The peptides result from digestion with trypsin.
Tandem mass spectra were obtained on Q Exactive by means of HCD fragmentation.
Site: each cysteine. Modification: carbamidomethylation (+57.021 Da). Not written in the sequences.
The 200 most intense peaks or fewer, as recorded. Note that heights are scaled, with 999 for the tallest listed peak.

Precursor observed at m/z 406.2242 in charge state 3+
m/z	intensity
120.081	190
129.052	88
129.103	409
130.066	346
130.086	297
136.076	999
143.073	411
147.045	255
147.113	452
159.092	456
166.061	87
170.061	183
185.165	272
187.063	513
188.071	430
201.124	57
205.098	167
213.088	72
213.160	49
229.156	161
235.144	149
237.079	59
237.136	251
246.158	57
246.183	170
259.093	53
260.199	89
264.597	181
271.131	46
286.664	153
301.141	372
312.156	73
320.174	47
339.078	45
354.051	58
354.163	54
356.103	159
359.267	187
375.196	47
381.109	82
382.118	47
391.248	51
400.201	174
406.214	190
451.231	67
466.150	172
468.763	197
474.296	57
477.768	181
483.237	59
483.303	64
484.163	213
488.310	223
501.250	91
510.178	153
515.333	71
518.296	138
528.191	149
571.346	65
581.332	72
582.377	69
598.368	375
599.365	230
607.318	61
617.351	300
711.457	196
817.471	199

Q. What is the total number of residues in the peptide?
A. A total of 10 residues.

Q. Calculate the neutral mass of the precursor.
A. It is 1215.651 Da, since (m/z − 1.00728) × 3 gives that value.

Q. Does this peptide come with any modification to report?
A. No.

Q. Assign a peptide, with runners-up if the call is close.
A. YVHTVEELVK
P(correct): 0.99

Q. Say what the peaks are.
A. 129.103 is y1-H2O | 130.086 is y1-NH3 | 136.076 is imm Y | 147.113 is y1 | 229.156 is y2-NH3 | 235.144 is a2 | 246.183 is y2 | 359.267 is y3 | 400.201 is b3 | 468.763 is y8-H2O^2 | 477.768 is y8^2 | 483.237 is b4-H2O | 488.310 is y4 | 501.250 is b4 | 518.296 is y9-H2O^2 | 617.351 is y5 | 817.471 is y7

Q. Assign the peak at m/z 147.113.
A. Ion: y1. m/z: 147.113. Corresponds to the last residue (K), charge 1+.